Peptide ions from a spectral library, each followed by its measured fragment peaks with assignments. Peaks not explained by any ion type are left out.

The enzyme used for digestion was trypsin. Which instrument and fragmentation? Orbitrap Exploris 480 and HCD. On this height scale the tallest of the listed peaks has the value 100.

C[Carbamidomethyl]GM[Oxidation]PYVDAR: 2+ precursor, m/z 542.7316
720.362 100 y6,
246.155 45 y2,
365.092 29 b3,
175.118 29 y1,
218.058 19 b2,
301.095 17 b3-CH4SO,
510.727 14 parent-CH4SO++,
623.314 13 y5,
136.075 9 immonium Y,
360.687 8 y6++,
158.091 7 y1-NH3
Confidence: confident, 99%

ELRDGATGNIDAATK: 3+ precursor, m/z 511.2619
505.260 100 y5,
129.102 69 y1-H2O,
914.428 64 b9,
642.317 59 b6,
390.232 56 y4,
772.384 48 y8-NH3,
624.306 42 b6-H2O,
248.159 39 y2,
618.342 39 y6,
732.384 37 y7,
553.271 33 b5-H2O,
147.112 33 y1,
789.402 31 y8,
319.196 25 y3,
614.323 22 a6,
363.183 22 b7-H2O++,
514.265 21 b4,
800.375 19 b8,
230.146 19 y2-H2O,
743.358 18 b7,
725.356 17 b7-H2O,
130.085 15 y1-NH3
Confidence: confident, 99%

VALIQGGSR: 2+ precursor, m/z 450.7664
504.249 100 y5,
617.330 68 y6,
171.111 65 b2,
730.413 64 y7,
376.191 49 y4,
143.117 42 a2,
284.195 40 b3,
175.118 39 y1,
199.179 32 internal LI-CO,
801.453 31 y8,
487.224 17 y5-NH3,
185.127 12 internal AL,
157.133 12 internal AL-CO,
309.168 10 y6++,
227.175 10 internal LI,
486.241 9 y5-H2O,
242.148 6 internal IQ,
441.759 5 parent-H2O++
Confidence: confident, 99%

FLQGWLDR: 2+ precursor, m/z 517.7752
120.080 100 immonium F,
233.163 81 a2,
774.383 76 y6,
646.327 68 y5,
175.117 31 y1,
757.358 29 y6-NH3,
378.689 24 y6-H2O++,
261.158 16 b2,
887.473 13 y7,
290.144 13 y2,
403.227 13 y3,
589.305 9 y4,
242.149 8 internal LQ,
756.376 7 y6-H2O,
159.090 5 immonium W
Confidence: confident, 99%